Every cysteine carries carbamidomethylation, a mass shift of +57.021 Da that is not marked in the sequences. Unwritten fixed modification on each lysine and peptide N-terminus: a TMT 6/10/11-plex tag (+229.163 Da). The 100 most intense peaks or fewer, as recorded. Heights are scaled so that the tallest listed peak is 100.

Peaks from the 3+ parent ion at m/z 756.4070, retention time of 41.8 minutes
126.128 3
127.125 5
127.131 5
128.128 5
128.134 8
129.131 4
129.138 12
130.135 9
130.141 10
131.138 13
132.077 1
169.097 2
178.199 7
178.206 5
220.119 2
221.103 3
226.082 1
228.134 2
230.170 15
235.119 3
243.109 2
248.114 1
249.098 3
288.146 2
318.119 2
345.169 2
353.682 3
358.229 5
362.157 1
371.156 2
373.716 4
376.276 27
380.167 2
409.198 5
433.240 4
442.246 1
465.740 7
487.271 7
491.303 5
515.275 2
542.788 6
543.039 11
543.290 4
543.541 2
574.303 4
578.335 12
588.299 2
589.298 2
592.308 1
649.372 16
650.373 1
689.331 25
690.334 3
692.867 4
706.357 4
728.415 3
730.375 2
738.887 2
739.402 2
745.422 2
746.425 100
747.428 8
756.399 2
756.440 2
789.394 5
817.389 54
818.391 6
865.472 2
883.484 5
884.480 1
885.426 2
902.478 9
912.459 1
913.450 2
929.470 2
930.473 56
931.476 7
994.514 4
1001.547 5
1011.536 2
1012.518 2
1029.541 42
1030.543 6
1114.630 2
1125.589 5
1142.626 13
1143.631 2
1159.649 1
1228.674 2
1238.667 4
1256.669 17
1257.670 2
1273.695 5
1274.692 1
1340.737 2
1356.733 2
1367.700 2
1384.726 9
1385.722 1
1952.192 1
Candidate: QESDQLVLNQHPASDK, confident, 99%
Mods: only the fixed ones
Precursor mass error: +1.4 ppm
Explained intensity: 85%
Species: Mus musculus
Precursor neutral mass: 2266.199 Da
Order not fixed by the main ion series: none
Matched peaks: 126.128 is reporter | 127.125 is reporter | 127.131 is reporter | 128.128 is reporter | 128.134 is reporter | 129.131 is reporter | 129.138 is reporter | 130.135 is reporter | 130.141 is reporter | 131.138 is reporter | 169.097 is int(PA) | 228.134 is int(LN) | 230.170 is tag ion | 235.119 is int(HP) | 243.109 is int(NQ) | 358.229 is b1 | 371.156 is int(PASD) | 373.716 is y5++ | 376.276 is y1 | 380.167 is int(NQH) | 433.240 is y6-H2O++ | 442.246 is y6++ | 487.271 is b2 | 491.303 is y2 | 574.303 is b3 | 578.335 is y3 | 649.372 is y4 | 650.373 is y4 isotope | 689.331 is b4 | 690.334 is b4 isotope | 728.415 is y5-H2O | 746.425 is y5 | 747.428 is y5 isotope | 789.394 is a5 | 817.389 is b5 | 818.391 is b5 isotope | 865.472 is y6-H2O | 883.484 is y6 | 884.480 is y6 isotope | 902.478 is a6 | 912.459 is b6-H2O | 913.450 is b6-NH3 | 930.473 is b6 | 931.476 is b6 isotope | 994.514 is y7-NH3 | 1001.547 is a7 | 1011.536 is y7 | 1012.518 is b7-NH3 | 1029.541 is b7 | 1030.543 is b7 isotope | 1114.630 is a8 | 1125.589 is y8 | 1142.626 is b8 | 1143.631 is b8 isotope | 1228.674 is a9 | 1238.667 is y9 | 1256.669 is b9 | 1257.670 is b9 isotope | 1356.733 is a10 | 1367.700 is b10-NH3 | 1384.726 is b10 | 1385.722 is b10 isotope

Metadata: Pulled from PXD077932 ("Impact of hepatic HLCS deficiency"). This sample is of Mus musculus origin. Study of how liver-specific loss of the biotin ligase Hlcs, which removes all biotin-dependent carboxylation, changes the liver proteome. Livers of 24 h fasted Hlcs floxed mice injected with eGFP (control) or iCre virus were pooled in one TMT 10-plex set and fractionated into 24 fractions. Conditions of this sample: run type: fraction series; material: liver; genotype: Hlcs floxed; time: 24 h fasted; tmt mix: eGFP-injected control and iCre-injected Hlcs liver knockout; fraction: 19. The proteins underwent trypsin digestion. The instrument was Orbitrap Fusion Lumos, and the fragmentation method was HCD.